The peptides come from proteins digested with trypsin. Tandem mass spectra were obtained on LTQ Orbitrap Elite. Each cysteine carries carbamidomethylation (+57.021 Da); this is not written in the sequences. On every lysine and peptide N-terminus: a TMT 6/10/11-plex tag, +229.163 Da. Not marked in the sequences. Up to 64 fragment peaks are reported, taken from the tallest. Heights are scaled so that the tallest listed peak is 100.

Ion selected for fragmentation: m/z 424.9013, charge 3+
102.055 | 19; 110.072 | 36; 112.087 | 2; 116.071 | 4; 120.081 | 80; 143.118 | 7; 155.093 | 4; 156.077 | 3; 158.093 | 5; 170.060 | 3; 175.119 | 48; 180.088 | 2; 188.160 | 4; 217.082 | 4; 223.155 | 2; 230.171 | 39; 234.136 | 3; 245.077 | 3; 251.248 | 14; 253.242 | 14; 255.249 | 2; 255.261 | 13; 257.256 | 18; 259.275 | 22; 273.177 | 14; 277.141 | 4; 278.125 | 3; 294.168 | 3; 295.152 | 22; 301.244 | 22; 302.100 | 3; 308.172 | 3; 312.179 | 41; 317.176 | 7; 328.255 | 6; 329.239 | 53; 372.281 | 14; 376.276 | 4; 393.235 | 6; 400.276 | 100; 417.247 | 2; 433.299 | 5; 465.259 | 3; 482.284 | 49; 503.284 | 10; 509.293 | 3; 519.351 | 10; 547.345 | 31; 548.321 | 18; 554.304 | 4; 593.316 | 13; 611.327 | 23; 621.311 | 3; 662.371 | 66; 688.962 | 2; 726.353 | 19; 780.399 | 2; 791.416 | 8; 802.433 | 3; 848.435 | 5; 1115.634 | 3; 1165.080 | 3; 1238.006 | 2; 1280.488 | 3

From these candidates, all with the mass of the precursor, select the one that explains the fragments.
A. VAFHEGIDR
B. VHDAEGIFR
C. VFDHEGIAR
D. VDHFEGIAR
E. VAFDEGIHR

Choose E, VAFDEGIHR. Matches among the b and y ions: 6 for A, 2 for B, 2 for C, 2 for D and 11 for E.

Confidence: high
Peak labels: 102.055 [imm(E)]; 110.072 [imm(H)]; 112.087 [imm(R-17)]; 120.081 [imm(F)]; 158.093 [y(1)-17]; 175.119 [y(1)]; 217.082 [int DE-28]; 230.171 [tag ion]; 245.077 [int DE]; 294.168 [y(2)-18]; 295.152 [y(2)-17]; 301.244 [a(1)]; 302.100 [int DEG]; 308.172 [int GIH]; 312.179 [y(2)]; 329.239 [b(1)]; 372.281 [a(2)]; 400.276 [b(2)]; 465.259 [y(4)-17]; 482.284 [y(4)]; 519.351 [a(3)]; 547.345 [b(3)]; 593.316 [y(5)-18]; 611.327 [y(5)]; 662.371 [b(4)]; 726.353 [y(6)]; 791.416 [b(5)]; 848.435 [b(6)]